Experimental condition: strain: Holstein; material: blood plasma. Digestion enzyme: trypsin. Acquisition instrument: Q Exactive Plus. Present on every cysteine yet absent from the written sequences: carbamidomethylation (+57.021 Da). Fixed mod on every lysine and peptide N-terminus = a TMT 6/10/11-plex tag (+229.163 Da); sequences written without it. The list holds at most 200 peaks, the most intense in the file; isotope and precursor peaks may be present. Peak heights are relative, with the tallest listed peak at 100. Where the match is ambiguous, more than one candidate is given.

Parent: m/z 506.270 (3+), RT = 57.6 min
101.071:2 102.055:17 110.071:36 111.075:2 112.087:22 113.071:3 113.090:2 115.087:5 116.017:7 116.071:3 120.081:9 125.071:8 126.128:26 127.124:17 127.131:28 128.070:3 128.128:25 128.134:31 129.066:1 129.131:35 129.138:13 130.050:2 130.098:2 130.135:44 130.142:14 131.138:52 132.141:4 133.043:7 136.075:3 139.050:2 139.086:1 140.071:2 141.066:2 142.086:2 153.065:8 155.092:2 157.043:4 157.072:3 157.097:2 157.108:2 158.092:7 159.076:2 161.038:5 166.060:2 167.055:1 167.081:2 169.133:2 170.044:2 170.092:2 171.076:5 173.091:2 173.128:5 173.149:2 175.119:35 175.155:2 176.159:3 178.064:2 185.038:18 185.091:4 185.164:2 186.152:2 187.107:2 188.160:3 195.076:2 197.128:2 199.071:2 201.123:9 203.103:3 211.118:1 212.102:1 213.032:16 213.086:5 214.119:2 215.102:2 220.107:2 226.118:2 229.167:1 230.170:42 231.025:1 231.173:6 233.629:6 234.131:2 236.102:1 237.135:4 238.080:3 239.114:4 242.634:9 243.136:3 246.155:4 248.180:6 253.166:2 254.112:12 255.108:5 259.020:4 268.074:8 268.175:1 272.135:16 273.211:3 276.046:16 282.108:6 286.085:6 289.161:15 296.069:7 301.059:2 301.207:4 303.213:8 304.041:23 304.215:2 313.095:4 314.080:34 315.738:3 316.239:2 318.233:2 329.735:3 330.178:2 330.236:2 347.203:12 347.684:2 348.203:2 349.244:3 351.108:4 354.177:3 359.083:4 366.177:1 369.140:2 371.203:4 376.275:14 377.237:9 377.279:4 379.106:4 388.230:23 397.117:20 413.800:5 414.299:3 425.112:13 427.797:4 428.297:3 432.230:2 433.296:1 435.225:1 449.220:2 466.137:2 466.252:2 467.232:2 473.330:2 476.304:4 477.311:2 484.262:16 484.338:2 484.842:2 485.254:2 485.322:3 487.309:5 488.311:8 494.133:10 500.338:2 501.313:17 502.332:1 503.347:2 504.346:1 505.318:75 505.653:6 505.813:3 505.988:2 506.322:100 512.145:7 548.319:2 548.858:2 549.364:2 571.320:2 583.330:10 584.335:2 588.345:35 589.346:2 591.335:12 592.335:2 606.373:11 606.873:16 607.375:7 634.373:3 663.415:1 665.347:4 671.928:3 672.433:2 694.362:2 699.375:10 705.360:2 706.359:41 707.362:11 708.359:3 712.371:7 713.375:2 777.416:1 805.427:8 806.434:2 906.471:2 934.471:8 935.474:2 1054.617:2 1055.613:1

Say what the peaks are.
175.119 y1, 246.155 y2, 347.203 y3, 484.262 y4, 242.634 y4²⁺, 583.330 y5, 712.371 y6, 377.237 b1, 476.304 b2, 591.335 b3, 706.359 b4, 805.427 b5, 934.471 b6, 157.108 y1-H2O, 158.092 y1-NH3, 330.178 y3-NH3, 466.252 y4-H2O, 467.232 y4-NH3, 233.629 y4-H2O²⁺, 694.362 y6-H2O, 347.684 y6-H2O²⁺, 349.244 a1, 906.471 a6, 366.177 internal EVH, 102.055 imm. E, 110.071 imm. H, 112.087 imm. R-NH3, 120.081 imm. F, 230.170 whole tag, 126.128 reporter ion, 127.124 reporter ion, 127.131 reporter ion, 128.128 reporter ion, 128.134 reporter ion, 129.131 reporter ion, 129.138 reporter ion, 130.135 reporter ion, 130.142 reporter ion, 131.138 reporter ion, 111.075 imm. H 13C, 113.090 imm. R-NH3 13C, 132.141 reporter ion 13C, 231.173 whole tag 13C, 234.131 y4-H2O²⁺ 13C, 243.136 y4²⁺ 13C, 348.203 y3 13C, 477.311 b2 13C, 584.335 y5 13C, 592.335 b3 13C, 707.362 b4 13C, 708.359 b4 13C2, 713.375 y6 13C, 806.434 b5 13C, 935.474 b6 13C

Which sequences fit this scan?
FVDDVEVHTAR
Chance of being right: 0.99
Alternatives: n/a

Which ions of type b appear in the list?
b1, b2, b3, b4, b5 and b6.